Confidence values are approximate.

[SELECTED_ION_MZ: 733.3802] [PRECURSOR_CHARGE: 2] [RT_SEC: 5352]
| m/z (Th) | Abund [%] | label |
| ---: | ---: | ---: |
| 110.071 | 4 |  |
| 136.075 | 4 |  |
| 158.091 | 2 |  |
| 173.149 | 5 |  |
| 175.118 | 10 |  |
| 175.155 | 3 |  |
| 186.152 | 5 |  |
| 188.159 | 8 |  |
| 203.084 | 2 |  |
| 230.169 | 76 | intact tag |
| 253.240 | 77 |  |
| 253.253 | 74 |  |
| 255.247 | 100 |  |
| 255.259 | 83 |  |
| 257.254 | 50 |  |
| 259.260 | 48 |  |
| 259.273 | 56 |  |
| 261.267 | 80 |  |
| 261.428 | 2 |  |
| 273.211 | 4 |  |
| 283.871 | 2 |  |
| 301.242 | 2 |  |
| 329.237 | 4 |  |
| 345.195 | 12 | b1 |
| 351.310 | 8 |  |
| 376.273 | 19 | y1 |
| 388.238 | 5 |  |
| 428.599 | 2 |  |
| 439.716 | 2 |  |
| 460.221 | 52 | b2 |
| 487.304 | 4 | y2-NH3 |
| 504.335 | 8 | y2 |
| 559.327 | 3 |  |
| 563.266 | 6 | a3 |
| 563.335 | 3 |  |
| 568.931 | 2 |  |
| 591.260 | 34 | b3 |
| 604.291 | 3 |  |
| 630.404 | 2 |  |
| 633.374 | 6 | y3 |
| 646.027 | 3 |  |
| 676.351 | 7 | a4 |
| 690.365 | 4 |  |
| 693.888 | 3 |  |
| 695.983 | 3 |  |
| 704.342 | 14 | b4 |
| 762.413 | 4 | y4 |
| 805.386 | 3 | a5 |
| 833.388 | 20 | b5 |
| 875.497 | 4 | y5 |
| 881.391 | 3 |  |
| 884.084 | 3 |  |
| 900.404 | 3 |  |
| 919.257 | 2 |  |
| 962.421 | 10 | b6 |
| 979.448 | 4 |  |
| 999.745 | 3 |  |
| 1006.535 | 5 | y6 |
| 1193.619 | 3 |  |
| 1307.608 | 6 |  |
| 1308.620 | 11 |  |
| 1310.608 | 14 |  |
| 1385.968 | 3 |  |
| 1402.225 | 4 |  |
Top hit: [+229.1629]-DDMIEEQK[+229.1629]
Confidence in the match: very strong
Mods: a TMT 6/10/11-plex tag on the N-terminus and a TMT 6/10/11-plex tag on K8; Calculated mass: 1464.7536 Da; Bonds covered: 7 of 7; Species: Mytilus galloprovincialis; Neutral mass: 1464.746 Da; Order not shown by the fragments: none

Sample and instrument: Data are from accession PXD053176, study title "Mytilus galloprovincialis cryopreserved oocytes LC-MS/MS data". Species: Mytilus galloprovincialis. Proteins were digested with trypsin. These spectra were measured on LTQ Orbitrap Elite.